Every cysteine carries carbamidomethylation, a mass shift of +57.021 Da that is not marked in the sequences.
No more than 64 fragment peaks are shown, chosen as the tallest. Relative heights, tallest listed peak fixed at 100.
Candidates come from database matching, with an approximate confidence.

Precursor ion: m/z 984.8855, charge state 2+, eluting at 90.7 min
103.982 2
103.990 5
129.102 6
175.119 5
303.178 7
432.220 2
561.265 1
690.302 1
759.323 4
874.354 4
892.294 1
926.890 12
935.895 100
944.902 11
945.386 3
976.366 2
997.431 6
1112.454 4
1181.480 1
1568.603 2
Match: RTAFYNEDDS[Phospho]EEEQR (0.99)
Modifications: phosphorylation on S10; Chemical formula: C77H114N23O36P; Explained intensity: 78%; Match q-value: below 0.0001
Interpreted peaks: {"y1": 175.119, "y2": 303.178, "y3": 432.220, "y4": 561.265, "y5": 690.302, "b8": 997.431, "b9": 1112.454, "y6-H3PO4": 759.323, "y7-H3PO4": 874.354, "b10-H3PO4": 1181.480, "b13-H3PO4": 1568.603, "prec-H3PO4++": 935.895, "prec-NH3++": 976.366}

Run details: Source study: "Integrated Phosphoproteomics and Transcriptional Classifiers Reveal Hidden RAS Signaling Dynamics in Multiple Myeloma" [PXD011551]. Species of origin: Homo sapiens. The proteins were cleaved with trypsin. Acquisition details: instrument Q Exactive Plus, fragmentation HCD.